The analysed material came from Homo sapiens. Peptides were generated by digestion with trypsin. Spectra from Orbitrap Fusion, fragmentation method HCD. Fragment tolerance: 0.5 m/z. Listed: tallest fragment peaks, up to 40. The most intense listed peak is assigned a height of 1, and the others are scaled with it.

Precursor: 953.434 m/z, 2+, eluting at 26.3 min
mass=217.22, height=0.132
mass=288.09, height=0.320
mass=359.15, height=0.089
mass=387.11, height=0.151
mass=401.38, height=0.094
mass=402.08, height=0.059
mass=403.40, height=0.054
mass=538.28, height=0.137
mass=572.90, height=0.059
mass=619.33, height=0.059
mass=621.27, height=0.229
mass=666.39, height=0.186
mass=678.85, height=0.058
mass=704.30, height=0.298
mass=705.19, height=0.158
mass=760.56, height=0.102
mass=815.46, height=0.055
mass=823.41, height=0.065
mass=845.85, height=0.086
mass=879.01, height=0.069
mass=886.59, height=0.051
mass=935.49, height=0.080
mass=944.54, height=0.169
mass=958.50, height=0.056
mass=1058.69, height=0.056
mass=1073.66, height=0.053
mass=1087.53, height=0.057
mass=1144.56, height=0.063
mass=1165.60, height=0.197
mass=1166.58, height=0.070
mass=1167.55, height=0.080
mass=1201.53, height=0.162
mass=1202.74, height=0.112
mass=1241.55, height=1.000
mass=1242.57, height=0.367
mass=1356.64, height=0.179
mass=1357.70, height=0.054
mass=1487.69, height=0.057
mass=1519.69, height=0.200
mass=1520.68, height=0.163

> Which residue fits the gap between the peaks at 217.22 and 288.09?
Subtraction gives 70.87, which matches the residue mass of alanine (A) (71.04).

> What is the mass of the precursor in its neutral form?
It comes to 1904.853 Da, via (m/z − 1.00728) × 2.

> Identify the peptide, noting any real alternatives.
* TDAVYDPAEYDKHPER, very strong, 99%

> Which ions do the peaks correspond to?
y3 (401.38) | y4 (538.28) | y5 (666.39) | y8 (1073.66) | y9 (1144.56) | y9(2+) (572.90) | y10 (1241.55) | y10(2+) (621.27) | y11 (1356.64) | y11(2+) (678.85) | y12 (1519.69) | y12(2+) (760.56) | y14(2+) (845.85) | b2 (217.22) | b3 (288.09) | b4 (387.11) | b8-18 (815.46) | b13-18 (1487.69) | a4 (359.15) | y10 13C (1242.57) | y11 13C (1357.70) | y12 13C (1520.68)

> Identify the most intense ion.
m/z: 1241.55 | Ion: y10 | Description: the last 10 residues (PAEYDKHPER), charge 1+